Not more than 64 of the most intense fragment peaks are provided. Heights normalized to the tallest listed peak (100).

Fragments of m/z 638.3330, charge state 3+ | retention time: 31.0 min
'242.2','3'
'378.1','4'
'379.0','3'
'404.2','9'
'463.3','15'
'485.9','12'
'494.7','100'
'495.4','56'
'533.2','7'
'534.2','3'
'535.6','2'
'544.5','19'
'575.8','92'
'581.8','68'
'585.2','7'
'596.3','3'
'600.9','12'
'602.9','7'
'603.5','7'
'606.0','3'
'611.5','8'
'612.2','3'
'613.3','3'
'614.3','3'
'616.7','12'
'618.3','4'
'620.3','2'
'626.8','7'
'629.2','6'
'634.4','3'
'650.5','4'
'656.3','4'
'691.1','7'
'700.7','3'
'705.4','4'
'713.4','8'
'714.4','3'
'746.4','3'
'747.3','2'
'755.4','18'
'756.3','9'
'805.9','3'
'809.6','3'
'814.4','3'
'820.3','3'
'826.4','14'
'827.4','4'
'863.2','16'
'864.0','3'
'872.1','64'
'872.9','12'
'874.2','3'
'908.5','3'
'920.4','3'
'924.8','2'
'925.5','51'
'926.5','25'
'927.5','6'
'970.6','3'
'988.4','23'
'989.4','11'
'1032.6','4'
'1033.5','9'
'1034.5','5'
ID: AVPNMTVLVPADATETQR - 0.99
Modified residues: none | Monoisotopic mass: 1911.9724 Da | Matched intensity: 51% | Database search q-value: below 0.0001 | Order not fixed by the main ion series: A1-V2, P3-T6, P10-A11, Q17-R18
Fragment ions:
mz,ion
404.2,y3
463.3,b9²⁺
485.9,y9-H2O²⁺
494.7,y9²⁺
533.2,y4
534.2,y4 M+1
544.5,y10²⁺
600.9,y11²⁺
634.4,y5
650.5,y12²⁺
705.4,y6
713.4,b7
714.4,b7 M+1
755.4,b15²⁺
805.9,b16²⁺
820.3,y7
826.4,b8
827.4,b8 M+1
872.1,y16²⁺
908.5,b9-NH3
925.5,b9
926.5,b9 M+1
988.4,y9
989.4,y9 M+1

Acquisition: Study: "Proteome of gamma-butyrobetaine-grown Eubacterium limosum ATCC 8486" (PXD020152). The origin of the sample is Eubacterium limosum. Experimental condition: strain: ATCC 8486; genome: CP019962.1; material: cells; treatment: gamma-butyrobetaine as growth substrate; dose: 50 mM; medium: defined anaerobic low salt medium. The proteins had been digested by trypsin. These spectra were measured on Orbitrap Fusion. The fragment scans are low resolution (about ±0.5 m/z).